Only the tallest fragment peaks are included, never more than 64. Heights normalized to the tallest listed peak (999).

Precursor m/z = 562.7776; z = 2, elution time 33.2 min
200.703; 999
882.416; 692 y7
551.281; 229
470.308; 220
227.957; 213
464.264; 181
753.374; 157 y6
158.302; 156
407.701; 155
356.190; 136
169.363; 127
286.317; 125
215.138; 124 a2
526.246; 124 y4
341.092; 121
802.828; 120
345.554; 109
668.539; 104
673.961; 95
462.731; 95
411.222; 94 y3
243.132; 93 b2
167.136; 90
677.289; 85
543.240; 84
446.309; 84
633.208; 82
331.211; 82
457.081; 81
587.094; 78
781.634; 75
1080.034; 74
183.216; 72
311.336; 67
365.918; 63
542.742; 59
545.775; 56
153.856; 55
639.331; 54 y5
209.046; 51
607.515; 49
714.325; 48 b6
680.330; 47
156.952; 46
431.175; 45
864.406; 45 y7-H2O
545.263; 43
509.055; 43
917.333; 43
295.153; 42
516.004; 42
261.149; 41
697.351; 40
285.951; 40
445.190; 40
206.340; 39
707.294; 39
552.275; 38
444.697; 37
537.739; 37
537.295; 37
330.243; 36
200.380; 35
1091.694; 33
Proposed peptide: LQ[+0.9840]ENLDYTK (confidence 0.98)
Molecular formula: C49H77N11O19 | Calculated mass: 1123.5397 Da | Error: +0.8 ppm | Share of listed intensity explained: 21% | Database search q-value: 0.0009 | Source protein: Lipocalin/cytosolic fatty-acid binding domain-containing protein (A0A8R2R486) | Species: Bombyx mori | Neutral mass: 1123.541 Da | Residues the ladder does not order: L1-Q2, Y7-K9

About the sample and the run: The sample is from Bombyx mori. Protease for the digest: trypsin. Mass spectrometer used: LTQ Orbitrap.